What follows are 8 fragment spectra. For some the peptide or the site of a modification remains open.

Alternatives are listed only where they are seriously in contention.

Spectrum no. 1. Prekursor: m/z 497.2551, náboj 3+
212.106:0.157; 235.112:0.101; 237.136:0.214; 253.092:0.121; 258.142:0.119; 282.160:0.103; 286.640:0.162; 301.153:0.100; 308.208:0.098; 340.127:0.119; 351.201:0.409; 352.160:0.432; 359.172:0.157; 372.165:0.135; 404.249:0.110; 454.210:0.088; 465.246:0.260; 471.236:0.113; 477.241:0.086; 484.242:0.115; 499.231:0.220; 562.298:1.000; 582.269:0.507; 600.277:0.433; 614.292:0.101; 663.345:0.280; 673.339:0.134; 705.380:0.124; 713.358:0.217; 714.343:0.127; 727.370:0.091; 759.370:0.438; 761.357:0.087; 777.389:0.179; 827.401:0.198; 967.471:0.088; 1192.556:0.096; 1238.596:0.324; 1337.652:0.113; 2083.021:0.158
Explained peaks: y3 at 351.201; y4 at 465.246; y5 at 562.298; y6 at 663.345; y7 at 777.389; b2 at 237.136; b3 at 352.160; b4 at 499.231; b5 at 600.277; b6 at 713.358; b7 at 827.401; y7-H2O at 759.370; b5-H2O at 582.269; a4 at 471.236; internal-HD at 253.092; internal-PNF at 359.172
Rank 1: VHDFTLNTPNFGK
Conf.: 99%
Other candidates: none found
Share of listed intensity explained: 64% | Protein's organism: Saccharomyces cerevisiae

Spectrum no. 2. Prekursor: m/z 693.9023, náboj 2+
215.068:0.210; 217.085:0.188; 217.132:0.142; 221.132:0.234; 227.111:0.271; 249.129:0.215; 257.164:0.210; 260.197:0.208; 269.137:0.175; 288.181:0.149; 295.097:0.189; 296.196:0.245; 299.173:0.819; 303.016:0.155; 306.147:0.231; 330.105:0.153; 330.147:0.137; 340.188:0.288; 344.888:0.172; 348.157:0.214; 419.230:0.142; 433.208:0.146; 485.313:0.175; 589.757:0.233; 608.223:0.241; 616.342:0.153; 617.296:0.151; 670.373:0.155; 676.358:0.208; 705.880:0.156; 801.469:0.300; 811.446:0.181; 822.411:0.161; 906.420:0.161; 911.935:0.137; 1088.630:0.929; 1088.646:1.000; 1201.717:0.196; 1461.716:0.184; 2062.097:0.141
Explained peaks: y2 at 260.197; y9 at 1088.630; y10 at 1201.717; b3 at 299.173; internal-IPE at 340.188
Rank 1: NAIPEIFQTLLK
Conf.: 90%
Other candidates: none found
Share of listed intensity explained: 25% | Protein's organism: Saccharomyces cerevisiae

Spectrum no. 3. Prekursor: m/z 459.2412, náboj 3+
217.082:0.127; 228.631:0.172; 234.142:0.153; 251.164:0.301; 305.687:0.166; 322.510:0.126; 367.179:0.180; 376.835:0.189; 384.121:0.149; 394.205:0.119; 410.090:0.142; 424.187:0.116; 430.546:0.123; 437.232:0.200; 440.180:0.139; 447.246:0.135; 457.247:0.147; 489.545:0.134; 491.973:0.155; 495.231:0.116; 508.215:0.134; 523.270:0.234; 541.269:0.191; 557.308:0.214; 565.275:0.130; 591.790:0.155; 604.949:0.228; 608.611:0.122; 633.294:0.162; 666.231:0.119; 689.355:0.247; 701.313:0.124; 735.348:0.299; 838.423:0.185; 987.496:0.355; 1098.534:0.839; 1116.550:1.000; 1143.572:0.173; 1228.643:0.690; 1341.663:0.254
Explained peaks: y4 2+ at 251.164; y7 2+ at 437.232; y8 at 987.496; y10 at 1228.643; y9-NH3 at 1098.534
Rank 1: FIQNQEDGRLR
Conf.: 90%
Other candidates: none found
Share of listed intensity explained: 27% | Protein's organism: Saccharomyces cerevisiae

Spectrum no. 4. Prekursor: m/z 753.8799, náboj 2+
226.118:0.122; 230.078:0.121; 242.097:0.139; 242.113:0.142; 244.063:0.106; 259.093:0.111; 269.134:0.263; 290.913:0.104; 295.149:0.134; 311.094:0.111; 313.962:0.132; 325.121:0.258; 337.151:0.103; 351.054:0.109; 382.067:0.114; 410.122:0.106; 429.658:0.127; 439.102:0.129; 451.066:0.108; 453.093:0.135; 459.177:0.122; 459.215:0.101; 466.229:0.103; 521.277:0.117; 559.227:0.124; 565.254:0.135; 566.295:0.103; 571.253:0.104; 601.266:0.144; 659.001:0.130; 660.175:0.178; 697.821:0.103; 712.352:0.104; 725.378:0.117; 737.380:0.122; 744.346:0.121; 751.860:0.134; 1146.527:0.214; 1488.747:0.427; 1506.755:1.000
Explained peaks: b2 at 230.078; b9 at 1146.527; b9-NH3 2+ at 565.254; prec at 1506.755
Rank 1: NDQELFRNELTK
Conf.: 60%
Other candidates: none found

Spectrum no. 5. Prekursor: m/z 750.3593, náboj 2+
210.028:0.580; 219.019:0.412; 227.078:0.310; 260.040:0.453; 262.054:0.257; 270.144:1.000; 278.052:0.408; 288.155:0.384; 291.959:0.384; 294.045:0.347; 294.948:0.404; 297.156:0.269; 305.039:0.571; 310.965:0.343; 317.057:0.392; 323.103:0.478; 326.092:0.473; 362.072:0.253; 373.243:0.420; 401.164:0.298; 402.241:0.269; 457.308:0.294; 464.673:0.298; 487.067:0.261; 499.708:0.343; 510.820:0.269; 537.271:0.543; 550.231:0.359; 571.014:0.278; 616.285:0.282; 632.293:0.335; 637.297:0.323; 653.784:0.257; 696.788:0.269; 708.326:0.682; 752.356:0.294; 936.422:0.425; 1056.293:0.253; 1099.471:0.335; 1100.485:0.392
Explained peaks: y6 at 637.297; y7 at 708.326; y9 at 936.422; y10 at 1099.471; b3 at 288.155; b3-H2O at 270.144
Rank 1: SSLLYNNASNSSSR
Conf.: 90%
Other candidates: none found
Share of listed intensity explained: 21% | Protein's organism: Saccharomyces cerevisiae

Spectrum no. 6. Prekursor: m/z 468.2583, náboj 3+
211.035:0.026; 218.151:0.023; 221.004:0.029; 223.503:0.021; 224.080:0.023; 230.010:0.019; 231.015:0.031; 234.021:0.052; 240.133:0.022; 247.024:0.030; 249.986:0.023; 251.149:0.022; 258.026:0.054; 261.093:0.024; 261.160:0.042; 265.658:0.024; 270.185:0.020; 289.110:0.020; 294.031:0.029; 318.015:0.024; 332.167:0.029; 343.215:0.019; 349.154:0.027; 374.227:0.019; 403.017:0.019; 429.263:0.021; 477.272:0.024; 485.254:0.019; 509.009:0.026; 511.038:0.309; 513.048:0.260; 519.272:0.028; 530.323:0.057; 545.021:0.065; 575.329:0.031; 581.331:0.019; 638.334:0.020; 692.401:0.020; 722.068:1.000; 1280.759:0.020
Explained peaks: y2 at 261.160; y5 at 530.323; b2-H2O at 240.133
Rank 1: EKELMELGVLNK
Conf.: 60%
Other candidates: none found

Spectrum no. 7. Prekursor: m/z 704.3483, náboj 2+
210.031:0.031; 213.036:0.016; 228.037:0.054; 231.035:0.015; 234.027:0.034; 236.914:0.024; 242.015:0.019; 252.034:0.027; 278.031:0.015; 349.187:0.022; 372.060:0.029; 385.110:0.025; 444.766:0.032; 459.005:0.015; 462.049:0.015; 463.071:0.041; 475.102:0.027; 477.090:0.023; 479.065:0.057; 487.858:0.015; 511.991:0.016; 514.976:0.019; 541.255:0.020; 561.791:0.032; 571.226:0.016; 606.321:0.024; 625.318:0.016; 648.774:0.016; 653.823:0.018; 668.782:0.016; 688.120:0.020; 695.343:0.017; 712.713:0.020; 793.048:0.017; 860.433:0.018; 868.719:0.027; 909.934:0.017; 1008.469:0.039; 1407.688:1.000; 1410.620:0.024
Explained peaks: y3 at 349.187; y5 at 606.321; y9 at 1008.469; y11 2+ at 625.318; y12 2+ at 653.823; prec-H2O 2+ at 695.343; prec at 1407.688
Rank 1: TGQLGDVMKESSR
Conf.: 90%
Other candidates: none found
Share of listed intensity explained: 59% | Protein's organism: Saccharomyces cerevisiae

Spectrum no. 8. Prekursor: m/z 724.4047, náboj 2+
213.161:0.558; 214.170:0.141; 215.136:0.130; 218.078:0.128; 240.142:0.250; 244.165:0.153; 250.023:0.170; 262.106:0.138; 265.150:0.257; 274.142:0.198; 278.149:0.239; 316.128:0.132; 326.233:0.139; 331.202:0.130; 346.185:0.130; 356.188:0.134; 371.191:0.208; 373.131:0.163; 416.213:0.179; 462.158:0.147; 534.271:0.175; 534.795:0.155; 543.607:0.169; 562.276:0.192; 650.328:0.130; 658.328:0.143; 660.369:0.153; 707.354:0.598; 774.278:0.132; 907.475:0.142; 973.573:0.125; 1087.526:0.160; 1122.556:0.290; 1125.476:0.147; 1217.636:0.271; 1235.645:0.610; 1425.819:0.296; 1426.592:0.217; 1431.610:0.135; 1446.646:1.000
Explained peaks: y2 at 244.165; y3 at 331.202; y7 at 707.354; y9 at 907.475; y11 at 1122.556; y12 at 1235.645; b2 at 213.161; y12-H2O at 1217.636; internal-LTNS at 416.213
Rank 1: LVLTNSLTSSTSPK
Conf.: 90%
Other candidates: none found
Share of listed intensity explained: 33% | Protein's organism: Saccharomyces cerevisiae

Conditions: The analysed material came from Saccharomyces cerevisiae. The digest was prepared with trypsin. Instrument | impact II. Peaks come from MaxQuant's processed lists, in which most multiply charged fragments are given as 1+.